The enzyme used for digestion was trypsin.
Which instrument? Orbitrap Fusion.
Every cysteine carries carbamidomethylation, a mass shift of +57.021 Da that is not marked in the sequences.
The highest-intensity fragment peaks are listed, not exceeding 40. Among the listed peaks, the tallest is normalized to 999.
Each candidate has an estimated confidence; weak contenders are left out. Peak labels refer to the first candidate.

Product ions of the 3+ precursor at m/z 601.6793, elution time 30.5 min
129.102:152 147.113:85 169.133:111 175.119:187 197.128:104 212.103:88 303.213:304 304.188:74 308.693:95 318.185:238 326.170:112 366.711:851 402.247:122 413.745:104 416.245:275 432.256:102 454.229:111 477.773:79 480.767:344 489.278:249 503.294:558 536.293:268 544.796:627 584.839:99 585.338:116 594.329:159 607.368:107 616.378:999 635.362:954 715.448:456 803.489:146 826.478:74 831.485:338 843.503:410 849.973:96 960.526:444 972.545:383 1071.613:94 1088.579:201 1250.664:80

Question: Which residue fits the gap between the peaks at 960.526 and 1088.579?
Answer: A gap of 128.053 fits glutamine (Q), residue mass 128.059.

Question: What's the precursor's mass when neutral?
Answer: From (m/z − 1.00728) × 3 we get 1802.016 Da.

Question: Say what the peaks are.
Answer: y5 (616.38), b5 (635.36), b6²⁺ (366.71), b9²⁺ (544.80), y4 (503.29), y6 (715.45), b8 (960.53), y7 (843.50), y8 (972.55), b8²⁺ (480.77), b7 (831.49), y2 (303.21), b7²⁺ (416.25), b4 (536.29), b5²⁺ (318.19), b9 (1088.58), y1 (175.12), b10²⁺ (594.33), a7 (803.49), y10²⁺ M+1 (585.34), int(EVP) (326.17), int(PVEQ) (454.23), int(VP-CO) (169.13), a5 (607.37), int(VP) (197.13), y7-NH3²⁺ (413.75), y3 (432.26), y10²⁺ (584.84), y5²⁺ (308.69), y9 (1071.61), y8-H2O²⁺ (477.77), y7-NH3 (826.48)

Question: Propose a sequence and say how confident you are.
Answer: HRIEVPVEQVLAEKR (near certain)

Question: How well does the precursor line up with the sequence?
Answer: With a calculated m/z of 601.6794, the error comes to -0.1 ppm.